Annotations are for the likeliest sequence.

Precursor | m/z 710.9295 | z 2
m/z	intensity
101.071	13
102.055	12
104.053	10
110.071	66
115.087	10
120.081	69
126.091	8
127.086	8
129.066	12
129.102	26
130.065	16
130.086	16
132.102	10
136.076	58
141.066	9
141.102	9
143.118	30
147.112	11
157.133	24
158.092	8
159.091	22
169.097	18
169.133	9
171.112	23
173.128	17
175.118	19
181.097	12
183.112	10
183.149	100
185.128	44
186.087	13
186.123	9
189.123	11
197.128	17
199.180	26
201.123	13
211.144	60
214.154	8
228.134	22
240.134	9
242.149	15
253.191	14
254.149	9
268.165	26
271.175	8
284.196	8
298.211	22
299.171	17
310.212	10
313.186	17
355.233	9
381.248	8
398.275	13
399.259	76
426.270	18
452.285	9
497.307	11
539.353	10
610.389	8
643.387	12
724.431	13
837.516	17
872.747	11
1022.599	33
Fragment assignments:
132.102 → y1+ +L
189.123 → y2+ +G
399.259 → y4+ +PL
185.128 → b2+ +IA
298.211 → b3+ +L
539.353 → b6+ +LGA
610.389 → b7+ +A
724.431 → b9+ +GG
837.516 → b10+ +I
1022.599 → b12+ +GQ
171.112 → y2-H2O+
284.196 → y3-H2O+
381.248 → y4-H2O+
157.133 → a2+
186.087 → AGG internal
228.134 → GGI internal
242.149 → LGA internal
268.165 → PLG internal
299.171 → IGQ internal
313.186 → LGAA internal
355.233 → ALLG internal
101.071 → Q immonium
Peptide matches:
  IALLGAAGGIGQPLGL: near certain
PTMs: none; Chemical formula: C65H113N17O18; Mass error: -0.4 ppm; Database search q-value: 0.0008; From protein: Malate dehydrogenase (bma-mdh-2, A0A0H5SP26); Protein positions: 69-84; Species: Brugia malayi; Cleavage: one end was not made by the enzyme

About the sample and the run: This one is from Brugia malayi. Recorded for this sample: material: microfilariae; time: microfilariae; treatment: PNGase F deglycosylation in 18O water; extract: total tryptic peptides (no enrichment). Proteins were digested with trypsin. Setup: Q Exactive, HCD.